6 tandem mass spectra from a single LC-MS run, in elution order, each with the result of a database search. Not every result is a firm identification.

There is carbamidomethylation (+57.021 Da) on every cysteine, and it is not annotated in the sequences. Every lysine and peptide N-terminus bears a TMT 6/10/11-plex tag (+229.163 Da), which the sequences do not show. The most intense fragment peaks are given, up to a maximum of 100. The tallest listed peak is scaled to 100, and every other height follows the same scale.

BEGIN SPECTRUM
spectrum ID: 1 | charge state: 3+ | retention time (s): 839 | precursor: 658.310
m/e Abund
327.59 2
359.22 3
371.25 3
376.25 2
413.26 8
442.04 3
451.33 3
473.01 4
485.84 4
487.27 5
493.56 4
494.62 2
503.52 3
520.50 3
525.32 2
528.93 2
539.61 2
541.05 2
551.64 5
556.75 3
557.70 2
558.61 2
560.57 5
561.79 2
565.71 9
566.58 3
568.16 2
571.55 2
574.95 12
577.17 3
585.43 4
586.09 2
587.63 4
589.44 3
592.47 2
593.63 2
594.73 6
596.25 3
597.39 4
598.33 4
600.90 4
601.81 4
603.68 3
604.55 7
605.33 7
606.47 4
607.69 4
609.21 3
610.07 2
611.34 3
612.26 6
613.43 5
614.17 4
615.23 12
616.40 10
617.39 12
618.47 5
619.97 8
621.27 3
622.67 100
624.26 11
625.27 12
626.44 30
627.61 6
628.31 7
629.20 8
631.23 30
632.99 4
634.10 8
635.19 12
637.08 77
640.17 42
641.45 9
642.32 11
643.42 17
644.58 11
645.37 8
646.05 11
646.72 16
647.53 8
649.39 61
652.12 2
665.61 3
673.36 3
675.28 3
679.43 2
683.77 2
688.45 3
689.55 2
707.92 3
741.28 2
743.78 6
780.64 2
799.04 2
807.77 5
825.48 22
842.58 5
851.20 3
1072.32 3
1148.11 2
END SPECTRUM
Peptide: GHTESCSCPLQQSPR
Probability: 90%
Not ruled out: none close
Modifications: only the fixed ones
Elemental formula: C76[13C]4H130N25[15N]O28S2
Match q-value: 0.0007
Protein: cGMP-specific 3',5'-cyclic phosphodiesterase (PDE5A, O76074)
Peak annotations: 359.22 = y(3); 487.27 = y(4); 525.32 = b(3); 565.71 = b(8)-H2O^2+; 574.95 = b(8)^2+; 615.23 = y(5); 626.44 = a(4); 741.28 = b(5); 825.48 = y(7)

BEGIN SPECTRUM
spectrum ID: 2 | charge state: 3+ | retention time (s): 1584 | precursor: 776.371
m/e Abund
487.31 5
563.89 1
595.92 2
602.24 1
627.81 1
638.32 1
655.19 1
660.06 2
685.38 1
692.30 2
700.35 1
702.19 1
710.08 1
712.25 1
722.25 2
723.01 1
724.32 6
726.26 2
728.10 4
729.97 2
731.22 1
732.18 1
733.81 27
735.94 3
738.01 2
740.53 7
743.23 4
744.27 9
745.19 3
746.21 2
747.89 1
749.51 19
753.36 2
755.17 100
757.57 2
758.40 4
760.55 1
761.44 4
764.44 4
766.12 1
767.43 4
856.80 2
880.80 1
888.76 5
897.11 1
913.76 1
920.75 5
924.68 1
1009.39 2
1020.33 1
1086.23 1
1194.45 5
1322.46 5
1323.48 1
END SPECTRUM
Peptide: EREM(+15.99)VATQQEMM(+15.99)DAQLR
Probability: 75%
Not ruled out: EREM(+15.99)VATQQEM(+15.99)MDAQLR (prob. 15%)
The peaks do not settle the modification site.
Protein: NADH dehydrogenase [ubiquinone] 1 beta subcomplex subunit 7 (NDUFB7, P17568)
Peak annotations (best match): 595.92 = b(8)^2+; 724.32 = b(10)^2+; 749.51 = y(6)

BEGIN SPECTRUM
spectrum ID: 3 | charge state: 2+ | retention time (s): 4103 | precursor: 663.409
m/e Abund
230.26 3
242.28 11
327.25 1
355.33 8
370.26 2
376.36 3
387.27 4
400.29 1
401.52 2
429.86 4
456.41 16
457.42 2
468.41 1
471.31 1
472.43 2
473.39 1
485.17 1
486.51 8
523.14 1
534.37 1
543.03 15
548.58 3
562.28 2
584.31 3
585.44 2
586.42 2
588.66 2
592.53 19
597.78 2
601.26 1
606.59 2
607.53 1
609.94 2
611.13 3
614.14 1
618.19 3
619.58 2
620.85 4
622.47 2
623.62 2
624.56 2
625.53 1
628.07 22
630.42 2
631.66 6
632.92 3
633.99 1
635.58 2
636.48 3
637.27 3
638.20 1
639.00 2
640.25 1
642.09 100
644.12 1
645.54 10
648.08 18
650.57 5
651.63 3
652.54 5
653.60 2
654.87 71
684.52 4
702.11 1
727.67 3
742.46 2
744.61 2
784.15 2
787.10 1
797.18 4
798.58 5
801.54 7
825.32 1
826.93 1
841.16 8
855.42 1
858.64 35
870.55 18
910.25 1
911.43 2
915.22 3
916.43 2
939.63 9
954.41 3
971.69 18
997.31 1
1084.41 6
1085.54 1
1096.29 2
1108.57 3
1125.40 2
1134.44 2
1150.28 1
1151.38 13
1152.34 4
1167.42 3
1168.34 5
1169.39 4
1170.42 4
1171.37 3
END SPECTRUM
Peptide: ILLDVRPDR
Probability: 85%
Not ruled out: none close
Modifications: only the fixed ones
Elemental formula: C56[13C]4H105N16[15N]O16
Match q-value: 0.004
Peak annotations: 387.27 = y(3); 456.41 = b(2); 457.42 = b(2) isotope; 543.03 = y(4); 642.09 = y(5); 684.52 = b(4); 870.55 = y(7); 939.63 = b(6); 1134.44 = b(8)-NH3; 1151.38 = b(8); 1152.34 = b(8) isotope

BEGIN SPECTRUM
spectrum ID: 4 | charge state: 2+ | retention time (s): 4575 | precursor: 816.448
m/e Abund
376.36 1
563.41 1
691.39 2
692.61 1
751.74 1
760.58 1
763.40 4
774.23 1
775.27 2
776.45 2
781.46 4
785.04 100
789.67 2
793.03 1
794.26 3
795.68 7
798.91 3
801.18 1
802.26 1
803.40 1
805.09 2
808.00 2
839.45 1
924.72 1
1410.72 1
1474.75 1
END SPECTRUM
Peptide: YGIQM(+15.99)PSFSK
Probability: 90%
Not ruled out: none close
Modifications: oxidation on M5
Elemental formula: C69[13C]8H120N14[15N]2O20S
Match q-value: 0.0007
Protein: Ras GTPase-activating-like protein IQGAP2 (IQGAP2, Q13576)
Peak annotations: 376.36 = y(1); 563.41 = b(3); 776.45 = y(5)-H2O; 794.26 = y(5)

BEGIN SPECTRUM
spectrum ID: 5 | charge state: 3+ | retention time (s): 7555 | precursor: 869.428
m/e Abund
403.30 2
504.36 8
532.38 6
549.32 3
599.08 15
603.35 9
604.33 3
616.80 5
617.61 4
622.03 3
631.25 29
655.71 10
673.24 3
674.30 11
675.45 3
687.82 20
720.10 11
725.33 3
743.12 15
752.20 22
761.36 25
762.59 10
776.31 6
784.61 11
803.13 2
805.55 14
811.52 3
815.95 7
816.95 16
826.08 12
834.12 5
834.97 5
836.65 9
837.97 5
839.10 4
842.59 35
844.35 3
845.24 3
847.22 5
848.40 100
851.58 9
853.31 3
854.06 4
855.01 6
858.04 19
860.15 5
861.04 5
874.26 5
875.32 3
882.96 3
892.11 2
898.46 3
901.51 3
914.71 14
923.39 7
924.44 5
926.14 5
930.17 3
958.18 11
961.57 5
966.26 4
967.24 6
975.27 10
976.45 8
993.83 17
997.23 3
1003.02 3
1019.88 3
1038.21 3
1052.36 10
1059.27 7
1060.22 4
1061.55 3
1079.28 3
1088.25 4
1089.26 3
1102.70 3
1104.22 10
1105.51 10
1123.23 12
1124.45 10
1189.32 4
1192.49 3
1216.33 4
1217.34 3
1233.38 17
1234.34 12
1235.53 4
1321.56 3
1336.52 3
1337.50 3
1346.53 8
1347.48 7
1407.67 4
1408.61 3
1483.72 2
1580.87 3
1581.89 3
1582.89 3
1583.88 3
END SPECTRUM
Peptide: NSTPFM(+15.99)AEHLEETLSAVTNNR
Probability: 99%
Not ruled out: none close
Modifications: oxidation on M6
Elemental formula: C107[13C]4H177N30[15N]O39S
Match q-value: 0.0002
Protein: Eukaryotic translation initiation factor 4E transporter (EIF4ENIF1, Q9NRA8)
Peak annotations: 603.35 = y(5); 604.33 = y(5) isotope; 674.30 = y(6) or y(12)^2+; 687.82 = b(10)^2+; 752.20 = b(11)^2+; 761.36 = y(7); 776.31 = b(5); 842.59 = y(15)^2+; 858.04 = b(13)-H2O^2+ or b(13)-NH3^2+; 874.26 = y(8); 875.32 = y(8) isotope; 914.71 = b(14)-NH3^2+ or b(14)-H2O^2+; 975.27 = y(9); 993.83 = b(16)-NH3^2+ or b(16)-H2O^2+; 1052.36 = b(17)^2+; 1104.22 = y(10); 1123.23 = b(8); 1233.38 = y(11); 1234.34 = y(11) isotope; 1346.53 = y(12); 1347.48 = y(12) isotope

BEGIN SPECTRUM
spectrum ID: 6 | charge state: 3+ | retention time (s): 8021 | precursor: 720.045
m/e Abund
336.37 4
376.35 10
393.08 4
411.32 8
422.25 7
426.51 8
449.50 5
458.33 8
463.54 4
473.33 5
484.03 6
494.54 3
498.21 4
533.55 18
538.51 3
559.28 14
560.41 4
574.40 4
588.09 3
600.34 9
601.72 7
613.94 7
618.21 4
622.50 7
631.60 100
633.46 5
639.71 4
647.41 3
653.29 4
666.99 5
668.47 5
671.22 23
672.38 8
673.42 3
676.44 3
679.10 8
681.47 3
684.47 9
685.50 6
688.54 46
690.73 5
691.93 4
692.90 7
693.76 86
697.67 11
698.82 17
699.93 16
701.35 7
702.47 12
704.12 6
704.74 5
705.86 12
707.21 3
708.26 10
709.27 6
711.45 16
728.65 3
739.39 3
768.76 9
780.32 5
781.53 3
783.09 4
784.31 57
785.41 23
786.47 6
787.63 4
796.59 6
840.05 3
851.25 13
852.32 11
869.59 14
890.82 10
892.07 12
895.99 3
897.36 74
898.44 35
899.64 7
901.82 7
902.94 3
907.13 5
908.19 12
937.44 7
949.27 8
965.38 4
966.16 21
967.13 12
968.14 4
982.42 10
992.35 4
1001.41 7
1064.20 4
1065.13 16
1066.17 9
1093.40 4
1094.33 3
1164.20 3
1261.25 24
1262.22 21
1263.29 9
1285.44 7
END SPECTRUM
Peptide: LQEALLPVVDYEHCSR
Probability: 99%
Not ruled out: none close
Modifications: only the fixed ones
Elemental formula: C92[13C]4H153N24[15N]O29S
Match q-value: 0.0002
Protein: Chymotrypsin-like elastase family member 3B (CELA3B, P08861)
Peak annotations: 533.55 = y(8)^2+; 559.28 = y(4); 560.41 = y(4) isotope; 600.34 = b(3); 631.60 = y(10)^2+; 671.22 = b(4); 672.38 = b(4) isotope; 784.31 = b(5); 785.41 = b(5) isotope; 851.25 = y(6); 897.36 = b(6); 898.44 = b(6) isotope; 908.19 = y(15)^2+; 966.16 = y(7); 967.13 = y(7) isotope; 1065.13 = y(8); 1066.17 = y(8) isotope; 1093.40 = b(8); 1094.33 = b(8) isotope; 1261.25 = y(10); 1262.22 = y(10) isotope

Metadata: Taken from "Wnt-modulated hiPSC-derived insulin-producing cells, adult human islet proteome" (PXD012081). The sample originates from Homo sapiens. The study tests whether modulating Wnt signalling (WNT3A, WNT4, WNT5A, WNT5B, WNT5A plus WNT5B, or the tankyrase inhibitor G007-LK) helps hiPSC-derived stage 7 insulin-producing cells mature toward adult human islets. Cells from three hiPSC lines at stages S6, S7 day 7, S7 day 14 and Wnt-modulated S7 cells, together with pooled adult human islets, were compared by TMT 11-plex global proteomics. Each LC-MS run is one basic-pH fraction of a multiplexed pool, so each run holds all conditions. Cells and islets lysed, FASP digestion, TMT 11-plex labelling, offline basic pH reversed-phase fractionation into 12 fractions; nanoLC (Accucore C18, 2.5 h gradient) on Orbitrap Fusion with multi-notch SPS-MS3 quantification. The sample: run type: fraction series; material: hiPSC-derived pancreatic endocrine cells and adult pancreatic islets (mixed in TMT pool); extract: basic pH reversed-phase peptide fraction. The protein sample was treated with trypsin for digestion. Spectra from Orbitrap Fusion, fragmentation method CID. Fragment m/z values are accurate only to about 0.5.